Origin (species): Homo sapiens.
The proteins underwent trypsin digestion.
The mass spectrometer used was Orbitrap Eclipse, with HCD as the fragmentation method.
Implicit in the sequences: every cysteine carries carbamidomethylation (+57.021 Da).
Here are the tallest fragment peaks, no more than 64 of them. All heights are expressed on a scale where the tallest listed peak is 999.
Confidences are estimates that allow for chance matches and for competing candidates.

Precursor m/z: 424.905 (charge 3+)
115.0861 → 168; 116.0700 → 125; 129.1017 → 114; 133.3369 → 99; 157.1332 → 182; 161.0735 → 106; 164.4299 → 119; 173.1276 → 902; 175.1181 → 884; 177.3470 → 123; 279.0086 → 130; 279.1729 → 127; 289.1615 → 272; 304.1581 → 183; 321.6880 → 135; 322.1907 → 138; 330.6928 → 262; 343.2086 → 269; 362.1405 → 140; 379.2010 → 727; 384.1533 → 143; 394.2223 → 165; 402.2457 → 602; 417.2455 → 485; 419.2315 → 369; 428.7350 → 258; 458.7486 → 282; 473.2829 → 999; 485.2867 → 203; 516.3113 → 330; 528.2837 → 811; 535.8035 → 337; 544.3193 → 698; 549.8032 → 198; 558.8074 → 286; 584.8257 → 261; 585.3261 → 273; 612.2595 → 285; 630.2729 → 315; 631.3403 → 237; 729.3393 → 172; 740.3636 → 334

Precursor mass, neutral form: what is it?
Taking the proton mass 1.00728 off the m/z and then multiplying by 3 gives 1271.693 Da.

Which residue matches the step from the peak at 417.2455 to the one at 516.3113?
A difference of 99.0658 is observed; it matches valine (V), residue mass 99.0684.

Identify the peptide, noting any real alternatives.
SLRERDVLER
Assignment confidence: 99%
Other possibilities: nothing close

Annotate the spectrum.
m/z 173.1276: a2
m/z 175.1181: y1
m/z 304.1581: y2
m/z 321.6880: b5(2+)
m/z 379.2010: b6(2+)
m/z 394.2223: y6(2+)
m/z 417.2455: y3
m/z 419.2315: p-NH3(3+)
m/z 428.7350: b7(2+)
m/z 458.7486: y7(2+)
m/z 485.2867: b8(2+)
m/z 516.3113: y4
m/z 528.2837: y8-NH3(2+)
m/z 549.8032: b9(2+)
m/z 584.8257: y9-NH3(2+)
m/z 585.3261: y9-NH3(2+) isotope
m/z 631.3403: y5
m/z 740.3636: b6-NH3
Apparently also in the isolation window: EKAEGDVAALNR (3+), giving y2 289.1615, y3 402.2457, y4 473.2829, y5 544.3193, b6 630.2729, b7 729.3393